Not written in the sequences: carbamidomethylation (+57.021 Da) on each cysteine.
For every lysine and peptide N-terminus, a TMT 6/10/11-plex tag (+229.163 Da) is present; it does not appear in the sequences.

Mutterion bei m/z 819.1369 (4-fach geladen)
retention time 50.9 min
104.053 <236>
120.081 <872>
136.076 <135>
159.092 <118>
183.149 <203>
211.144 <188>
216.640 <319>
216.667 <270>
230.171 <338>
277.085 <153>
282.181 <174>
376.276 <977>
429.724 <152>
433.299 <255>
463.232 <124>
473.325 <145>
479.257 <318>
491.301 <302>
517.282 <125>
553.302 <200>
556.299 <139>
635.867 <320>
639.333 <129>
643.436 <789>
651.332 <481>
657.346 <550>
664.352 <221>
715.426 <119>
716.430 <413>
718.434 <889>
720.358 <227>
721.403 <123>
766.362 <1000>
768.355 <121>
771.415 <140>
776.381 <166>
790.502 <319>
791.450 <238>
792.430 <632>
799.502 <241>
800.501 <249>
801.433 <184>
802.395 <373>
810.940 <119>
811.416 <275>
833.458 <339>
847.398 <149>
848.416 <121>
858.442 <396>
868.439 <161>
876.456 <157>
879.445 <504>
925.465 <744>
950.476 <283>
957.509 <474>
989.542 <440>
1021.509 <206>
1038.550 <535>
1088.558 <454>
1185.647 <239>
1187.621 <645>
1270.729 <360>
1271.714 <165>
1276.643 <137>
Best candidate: ATDFFGGIFM[Oxidation]NNTTDVEM[Oxidation]AAIDCDK
Match probability: 0.99
PTMs: oxidation on M10 and oxidation on M18; Calculated mass: 3272.5081 Da; Error: +3.2 ppm; Backbone bonds with an ion: 13 of 24
Matched peaks:
mz,ion
104.053,immonium M
120.081,immonium F
230.171,cleaved tag
376.276,y1
491.301,y2
517.282,b3
651.332,y3
664.352,b4
766.362,y4
811.416,b5
868.439,b6
879.445,y5
925.465,b7
950.476,y6
1021.509,y7
1038.550,b8
Probably mixed in: DDVIGEVMVPLAGVDPSTGK (3+, m/z 819.78): y2 433.299, y5 718.434, y6 833.458, b6 858.442, b7 957.509, y8 989.542, b9 1187.621

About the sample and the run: The sample was prepared from Rattus norvegicus. Recorded for this sample: material: adenohypophysis; multiplexed conditions: negative control and GnRH (gonadorelin) treated. Cleaved with trypsin. The mass spectrometer used was Q Exactive HF, with HCD as the fragmentation method.